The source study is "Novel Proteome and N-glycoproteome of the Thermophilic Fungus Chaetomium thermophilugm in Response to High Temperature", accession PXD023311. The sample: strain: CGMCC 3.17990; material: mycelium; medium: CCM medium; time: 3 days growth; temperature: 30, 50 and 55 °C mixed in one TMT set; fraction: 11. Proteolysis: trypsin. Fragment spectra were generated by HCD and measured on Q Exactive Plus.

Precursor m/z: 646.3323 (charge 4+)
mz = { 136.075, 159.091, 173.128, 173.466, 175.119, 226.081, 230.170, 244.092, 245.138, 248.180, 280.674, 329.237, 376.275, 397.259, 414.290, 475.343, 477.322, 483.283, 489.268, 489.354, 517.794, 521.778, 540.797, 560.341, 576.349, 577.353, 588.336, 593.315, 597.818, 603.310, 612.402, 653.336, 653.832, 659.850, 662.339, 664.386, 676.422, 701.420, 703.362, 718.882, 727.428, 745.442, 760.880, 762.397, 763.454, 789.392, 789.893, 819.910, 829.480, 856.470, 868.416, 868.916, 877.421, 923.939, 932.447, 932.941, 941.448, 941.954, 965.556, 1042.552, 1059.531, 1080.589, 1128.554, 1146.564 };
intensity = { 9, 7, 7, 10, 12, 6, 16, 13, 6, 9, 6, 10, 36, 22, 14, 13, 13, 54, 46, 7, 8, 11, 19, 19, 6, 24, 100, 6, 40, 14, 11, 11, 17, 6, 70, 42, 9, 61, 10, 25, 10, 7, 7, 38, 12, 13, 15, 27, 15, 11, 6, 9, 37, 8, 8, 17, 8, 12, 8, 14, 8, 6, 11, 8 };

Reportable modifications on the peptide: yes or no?
Yes, record a TMT 6/10/11-plex tag on the N-terminus and a TMT 6/10/11-plex tag on K18.

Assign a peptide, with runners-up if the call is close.
[TMT6plex]-AIYSVNEGNSLYWEDHVK[TMT6plex]
Confidence in the match: 0.90

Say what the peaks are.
[(136.075, "imm Y"), (159.091, "imm W"), (230.170, "tag ion"), (376.275, "y1"), (414.290, "b2"), (475.343, "y2"), (521.778, "y6^2"), (577.353, "b3"), (603.310, "y7^2"), (612.402, "y3"), (659.850, "y8^2"), (664.386, "b4"), (703.362, "y9^2"), (727.428, "y4"), (745.442, "b5-18"), (763.454, "b5"), (856.470, "y5"), (1042.552, "y6")]